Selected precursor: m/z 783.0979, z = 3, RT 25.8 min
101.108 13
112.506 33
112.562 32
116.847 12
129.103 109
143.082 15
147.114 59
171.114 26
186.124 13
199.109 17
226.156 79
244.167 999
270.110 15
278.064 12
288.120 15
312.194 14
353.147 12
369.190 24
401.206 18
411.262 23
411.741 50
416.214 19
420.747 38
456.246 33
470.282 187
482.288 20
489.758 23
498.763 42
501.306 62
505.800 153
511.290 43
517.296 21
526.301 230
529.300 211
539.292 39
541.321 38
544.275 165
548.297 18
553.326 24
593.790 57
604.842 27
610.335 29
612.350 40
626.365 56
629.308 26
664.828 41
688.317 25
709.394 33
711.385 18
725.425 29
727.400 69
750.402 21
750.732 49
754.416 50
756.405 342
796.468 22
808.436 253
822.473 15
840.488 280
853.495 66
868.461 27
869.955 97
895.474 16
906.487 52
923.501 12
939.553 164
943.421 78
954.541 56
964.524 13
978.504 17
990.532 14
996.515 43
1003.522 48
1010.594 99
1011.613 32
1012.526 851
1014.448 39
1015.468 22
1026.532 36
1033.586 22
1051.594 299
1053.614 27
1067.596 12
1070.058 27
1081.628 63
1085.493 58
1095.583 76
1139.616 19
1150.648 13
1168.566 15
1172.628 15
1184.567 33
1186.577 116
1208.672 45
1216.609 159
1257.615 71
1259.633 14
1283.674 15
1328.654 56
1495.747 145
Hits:
  RVEIQPGDTVIISANPIPGNEK, 90%
Modified residues: none
Formula: C102H171N29O34
Calculated monoisotopic mass: 2346.2543 Da
Bonds covered: 10 of 21
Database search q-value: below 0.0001
Protein match: Ribonuclease J (rnj, A0A8S0W4M4)
Neutral mass: 2346.272 Da
Order taken from the database: R1-Q5, P6-D8, S13-A14, P16-I17, P18-E21
Interpreted peaks: y_1 = 147.114; y_5 = 544.275; y_7 = 754.416; y_8 = 868.461; y_10 = 1026.532; y_11 = 1139.616; b_5 = 626.365; b_8 = 895.474; b_9 = 996.515; b_9 2+ = 498.763; b_10 = 1095.583; b_10 2+ = 548.297; b_11 = 1208.672; b_11 2+ = 604.842; y_1-H2O = 129.103; b_9-H2O = 978.504; b_9-H2O 2+ = 489.758; b_10-H2O 2+ = 539.292; a_10 = 1067.596; immonium K = 101.108

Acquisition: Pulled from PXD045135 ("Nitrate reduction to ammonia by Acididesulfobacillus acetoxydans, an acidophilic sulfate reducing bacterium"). Organism(s): Acididesulfobacillus acetoxydans. Conditions of this sample: strain: DSM 29876; material: cells; medium: anoxic basal medium with glycerol and yeast extract; time: mid-exponential phase; treatment: sulfate as electron acceptor (20 mM sulfate). Protease for the digest: trypsin. The fragmentation method was HCD, and the measurements were made on Orbitrap Exploris 480.